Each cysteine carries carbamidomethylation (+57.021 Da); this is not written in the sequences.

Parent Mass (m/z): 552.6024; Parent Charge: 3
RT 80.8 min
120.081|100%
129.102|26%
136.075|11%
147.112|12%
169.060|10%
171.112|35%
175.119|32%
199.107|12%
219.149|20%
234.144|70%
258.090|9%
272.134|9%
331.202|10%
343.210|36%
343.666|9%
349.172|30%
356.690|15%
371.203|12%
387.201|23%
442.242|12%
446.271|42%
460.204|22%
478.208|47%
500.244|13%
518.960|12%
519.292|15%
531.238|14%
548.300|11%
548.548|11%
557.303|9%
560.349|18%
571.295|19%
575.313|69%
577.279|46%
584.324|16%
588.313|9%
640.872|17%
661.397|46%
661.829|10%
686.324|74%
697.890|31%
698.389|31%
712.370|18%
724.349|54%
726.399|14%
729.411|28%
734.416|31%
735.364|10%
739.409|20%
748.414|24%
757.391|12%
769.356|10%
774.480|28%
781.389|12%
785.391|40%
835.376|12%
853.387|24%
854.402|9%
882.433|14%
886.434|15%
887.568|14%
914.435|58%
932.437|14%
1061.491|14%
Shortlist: {"EGFVRDVEFVEDSK": 0.99}
Modified residues: none | Share of listed intensity explained: 47% | Bond coverage: 9 of 13 | Species: Bacillus atrophaeus | Residues whose order the peaks leave open: E1-G2, V4-V7
Identified fragments: y1 147.11, y2 234.14, y3 349.17, y4 478.21, y5 577.28, y6 724.35, y7 853.39, y11 2+ 661.83, y12 2+ 735.36, b8 932.44, y1-H2O 129.10, y4-H2O 460.20, y7-H2O 835.38, b2-H2O 169.06, b5-H2O 571.30, b6-H2O 686.32, b6-H2O 2+ 343.67, b7-H2O 785.39, b8-H2O 914.44, b9-H2O 1061.49, int(RD) 272.13, int(VRD) 371.20, int(RDVE) 500.24, immonium F 120.08
Another precursor seems to contribute: TPPCAELIITSGIKR [z=3] - y1 175.12, b2 199.11, y5 560.35, y6 661.40, b7 769.36, y7 774.48, b8 882.43, y8 887.57

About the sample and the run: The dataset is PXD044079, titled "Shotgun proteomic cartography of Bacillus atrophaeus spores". Sample: Bacillus atrophaeus ATCC 9372. Recorded for this sample: strain: ATCC 9372; material: spores; extract: SDS-PAGE single band, trypsin digest. Cleaved with trypsin. Data acquired on Q Exactive HF.